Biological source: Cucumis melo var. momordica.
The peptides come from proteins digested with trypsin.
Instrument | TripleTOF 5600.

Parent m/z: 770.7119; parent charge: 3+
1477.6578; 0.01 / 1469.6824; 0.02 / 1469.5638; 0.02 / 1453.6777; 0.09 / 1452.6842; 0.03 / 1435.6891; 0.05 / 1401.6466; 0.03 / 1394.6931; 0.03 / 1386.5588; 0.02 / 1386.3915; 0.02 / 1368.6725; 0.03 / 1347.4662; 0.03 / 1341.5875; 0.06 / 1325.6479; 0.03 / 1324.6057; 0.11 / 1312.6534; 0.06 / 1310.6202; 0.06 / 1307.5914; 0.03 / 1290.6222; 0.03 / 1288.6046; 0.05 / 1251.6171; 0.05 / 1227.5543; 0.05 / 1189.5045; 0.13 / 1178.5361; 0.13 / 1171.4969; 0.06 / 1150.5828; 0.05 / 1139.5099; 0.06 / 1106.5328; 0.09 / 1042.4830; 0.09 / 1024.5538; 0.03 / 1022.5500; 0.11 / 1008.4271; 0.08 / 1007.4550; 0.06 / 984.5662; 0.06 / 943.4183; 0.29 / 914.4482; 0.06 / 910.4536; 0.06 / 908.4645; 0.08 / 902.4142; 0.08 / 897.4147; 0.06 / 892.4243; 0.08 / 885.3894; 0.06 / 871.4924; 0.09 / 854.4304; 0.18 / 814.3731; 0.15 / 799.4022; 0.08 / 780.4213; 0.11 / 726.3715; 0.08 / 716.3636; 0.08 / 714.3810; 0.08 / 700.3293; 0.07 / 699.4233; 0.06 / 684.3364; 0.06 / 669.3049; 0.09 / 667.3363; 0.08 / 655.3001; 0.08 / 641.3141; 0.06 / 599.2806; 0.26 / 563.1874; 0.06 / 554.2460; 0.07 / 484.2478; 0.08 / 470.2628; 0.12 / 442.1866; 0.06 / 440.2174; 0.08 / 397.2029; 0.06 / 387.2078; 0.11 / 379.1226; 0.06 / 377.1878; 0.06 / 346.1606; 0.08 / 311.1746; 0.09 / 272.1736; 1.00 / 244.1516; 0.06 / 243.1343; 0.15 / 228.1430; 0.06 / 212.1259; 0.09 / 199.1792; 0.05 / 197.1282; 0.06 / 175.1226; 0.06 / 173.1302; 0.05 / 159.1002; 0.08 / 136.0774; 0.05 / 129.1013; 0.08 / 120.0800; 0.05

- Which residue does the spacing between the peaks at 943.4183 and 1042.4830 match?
  Observed 99.0647, residue mass 99.0684, matched to valine (V).

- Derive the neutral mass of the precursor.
  In daltons, 2309.114, from (m/z − 1.00728) × 3.

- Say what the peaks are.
  272.1736 → y2 +PR
599.2806 → y5 +PDD
700.3293 → y6 +T
814.3731 → y7 +N
943.4183 → y8 +E
1042.4830 → y9 +V
1189.5045 → y10 +M(+15.99)
1288.6046 → y11 +V
1401.6466 → y12 +I
243.1343 → b2 +EL
470.2628 → b4 +IN
780.4213 → b7 +PNV
1022.5500 → b9 +EI
1171.4969 → y10-18
1251.6171 → b11-17
311.1746 → PNV internal
440.2174 → PNVE internal

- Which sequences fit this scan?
  ELINPNVEIVM(+15.99)VENTPDDPR
Certainty: 98%

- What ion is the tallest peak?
  The peak at m/z 272.1736 comes from y2, that is, the last 2 residues (PR), charge 1+.

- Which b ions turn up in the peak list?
  b2, b4, b7 and b9.

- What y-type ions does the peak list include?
  y2, y5, y6, y7, y8, y9, y10, y11 and y12.